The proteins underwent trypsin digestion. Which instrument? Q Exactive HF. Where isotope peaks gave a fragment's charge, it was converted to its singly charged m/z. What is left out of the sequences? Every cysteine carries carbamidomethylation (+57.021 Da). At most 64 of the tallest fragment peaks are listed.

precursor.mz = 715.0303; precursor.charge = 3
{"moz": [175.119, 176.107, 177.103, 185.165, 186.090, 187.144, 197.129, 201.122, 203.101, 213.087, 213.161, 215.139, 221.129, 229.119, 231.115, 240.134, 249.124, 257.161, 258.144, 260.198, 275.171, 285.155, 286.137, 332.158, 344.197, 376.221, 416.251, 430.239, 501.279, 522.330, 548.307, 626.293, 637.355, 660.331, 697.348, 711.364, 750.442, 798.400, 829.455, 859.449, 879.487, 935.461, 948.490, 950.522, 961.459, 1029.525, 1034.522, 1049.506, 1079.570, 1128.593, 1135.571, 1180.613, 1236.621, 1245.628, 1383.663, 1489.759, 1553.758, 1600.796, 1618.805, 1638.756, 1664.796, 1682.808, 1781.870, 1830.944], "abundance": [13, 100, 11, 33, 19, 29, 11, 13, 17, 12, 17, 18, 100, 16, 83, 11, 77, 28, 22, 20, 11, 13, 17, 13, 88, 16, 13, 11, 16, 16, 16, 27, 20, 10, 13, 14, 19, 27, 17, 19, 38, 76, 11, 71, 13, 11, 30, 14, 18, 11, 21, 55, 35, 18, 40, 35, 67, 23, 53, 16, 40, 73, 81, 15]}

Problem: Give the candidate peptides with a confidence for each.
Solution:
  FTIVEGLM(+15.99)TTVHSYTATQK [confident]

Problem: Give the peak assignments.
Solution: {"a2": 221.13, "b3-H2O": 344.20, "b2-H2O": 231.12, "y16": 1781.87, "b2": 249.12, "y8": 935.46, "y15": 1682.81, "y14": 1553.76, "y15-CH4SO": 1618.81, "y12": 1383.66, "y15-H2O": 1664.80, "y11": 1236.62, "y14-CH4SO": 1489.76, "internal IV-CO": 185.17, "y9": 1034.52, "internal TI-CO": 187.14, "y2-H2O": 257.16, "y7": 798.40, "y2-NH3": 258.14, "y10": 1135.57, "internal TI": 215.14, "internal TT": 203.10, "internal IV": 213.16, "y3": 376.22, "internal VE": 229.12, "y5": 548.31, "y6": 711.36, "internal TV": 201.12, "y2": 275.17, "internal TI-H2O": 197.13}

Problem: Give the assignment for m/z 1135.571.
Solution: Assignment for m/z 1135.571: y10, i.e. the last 10 residues (TVHSYTATQK), charge 1+.

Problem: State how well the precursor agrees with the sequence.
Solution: The deviation from the calculated m/z of 715.0295 is +1.1 ppm.

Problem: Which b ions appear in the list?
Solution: b2.

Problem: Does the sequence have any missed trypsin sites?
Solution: No missed sites.